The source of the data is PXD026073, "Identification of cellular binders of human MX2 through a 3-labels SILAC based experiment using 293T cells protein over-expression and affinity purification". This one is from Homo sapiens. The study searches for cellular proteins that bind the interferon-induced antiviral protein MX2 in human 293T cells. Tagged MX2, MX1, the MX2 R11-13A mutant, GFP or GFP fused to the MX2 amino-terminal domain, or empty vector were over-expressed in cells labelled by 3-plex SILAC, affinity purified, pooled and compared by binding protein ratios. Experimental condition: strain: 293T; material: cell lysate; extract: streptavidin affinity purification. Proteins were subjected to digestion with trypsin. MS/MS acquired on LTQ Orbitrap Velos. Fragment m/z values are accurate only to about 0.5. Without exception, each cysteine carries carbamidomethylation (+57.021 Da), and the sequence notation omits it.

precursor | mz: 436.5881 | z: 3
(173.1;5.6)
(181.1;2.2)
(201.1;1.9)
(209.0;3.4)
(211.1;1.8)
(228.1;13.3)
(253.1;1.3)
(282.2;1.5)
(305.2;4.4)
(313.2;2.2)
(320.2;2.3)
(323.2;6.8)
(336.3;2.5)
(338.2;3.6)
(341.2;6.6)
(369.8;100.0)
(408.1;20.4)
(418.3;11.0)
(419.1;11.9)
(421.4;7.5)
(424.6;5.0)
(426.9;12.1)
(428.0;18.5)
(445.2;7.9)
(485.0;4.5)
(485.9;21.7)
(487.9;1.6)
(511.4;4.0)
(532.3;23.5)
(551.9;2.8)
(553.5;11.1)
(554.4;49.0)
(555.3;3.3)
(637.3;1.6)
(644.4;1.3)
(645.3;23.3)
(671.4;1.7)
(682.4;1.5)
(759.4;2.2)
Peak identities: 181.1 [y1 +R[+6.0201]], 313.2 [y2 +K[+4.0251]], 511.4 [y4 +VV], 671.4 [y5 +C], 336.3 [y5²⁺], 485.9 [y8²⁺ +DAL], 554.4 [y9²⁺ +H], 369.8 [y9³⁺], 201.1 [b2 +SL], 338.2 [b3 +H], 637.3 [b6 +DAL], 320.2 [b3-H2O], 173.1 [a2]
Possible sequences: {"SLHDALCVVK[+4.0251]R[+6.0201]": 0.99}
Mods: a SILAC label on K10 and a heavy SILAC label on R11
Molecular formula: C49[13C]6H92[2H]4N18O16S
Calculated mass: 1306.7425 Da
Error: -0.0 ppm
Intensity explained: 49%
Bond coverage: 6 of 10
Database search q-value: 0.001
Protein's organism: Homo sapiens
Observed mass: 1306.742 Da
Order taken from the database: S1-L2, D4-L6